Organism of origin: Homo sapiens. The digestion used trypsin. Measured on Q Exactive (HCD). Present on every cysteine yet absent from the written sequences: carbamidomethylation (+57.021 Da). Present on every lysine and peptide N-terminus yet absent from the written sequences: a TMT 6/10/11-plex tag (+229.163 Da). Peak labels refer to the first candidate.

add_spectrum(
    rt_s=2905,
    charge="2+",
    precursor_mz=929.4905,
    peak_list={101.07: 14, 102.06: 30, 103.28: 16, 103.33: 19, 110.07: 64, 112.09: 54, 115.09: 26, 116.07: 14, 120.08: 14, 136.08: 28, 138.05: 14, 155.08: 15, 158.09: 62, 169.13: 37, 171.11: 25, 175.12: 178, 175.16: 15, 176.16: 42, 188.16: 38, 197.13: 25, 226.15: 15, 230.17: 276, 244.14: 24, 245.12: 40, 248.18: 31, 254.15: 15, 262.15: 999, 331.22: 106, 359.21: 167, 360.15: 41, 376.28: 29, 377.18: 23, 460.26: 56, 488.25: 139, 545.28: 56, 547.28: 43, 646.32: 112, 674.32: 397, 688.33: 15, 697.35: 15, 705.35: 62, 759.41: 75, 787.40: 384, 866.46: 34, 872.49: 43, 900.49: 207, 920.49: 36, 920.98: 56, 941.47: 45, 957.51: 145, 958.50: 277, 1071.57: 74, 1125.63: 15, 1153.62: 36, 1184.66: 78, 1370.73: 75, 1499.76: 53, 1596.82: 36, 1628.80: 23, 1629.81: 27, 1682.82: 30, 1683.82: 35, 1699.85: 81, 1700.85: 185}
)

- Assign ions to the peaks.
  {"102.06": "immonium E", "112.09": "immonium R-NH3", "155.08": "internal GP", "158.09": "y1-NH3", "169.13": "internal PV-CO", "171.11": "internal IG", "175.12": "y1", "197.13": "internal PV", "230.17": "whole tag", "244.14": "y2-H2O", "245.12": "y2-NH3", "254.15": "internal GPV", "262.15": "y2", "331.22": "a1", "359.21": "b1", "360.15": "y3-NH3", "377.18": "y3", "460.26": "a2", "488.25": "b2", "545.28": "b3", "547.28": "y5", "646.32": "a4", "674.32": "b4", "688.33": "y7-NH3", "705.35": "y7", "759.41": "a5", "787.40": "b5", "872.49": "a6", "900.49": "b6", "920.49": "precursor-H2O++", "920.98": "precursor-NH3++", "941.47": "y10-NH3", "957.51": "b7", "958.50": "y10", "1071.57": "y11", "1125.63": "a9", "1153.62": "b9", "1184.66": "y12", "1370.73": "y14", "1499.76": "y15", "1596.82": "b14"}

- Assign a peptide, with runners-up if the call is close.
  EEGELIGPVGTGLDSR
Estimated confidence: 0.99

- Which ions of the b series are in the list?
  b1, b2, b3, b4, b5, b6, b7, b9 and b14.

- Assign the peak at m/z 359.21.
  Identity of m/z 359.21: b1 - the first residue (E), charge 1+.

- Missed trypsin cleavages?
  No, none.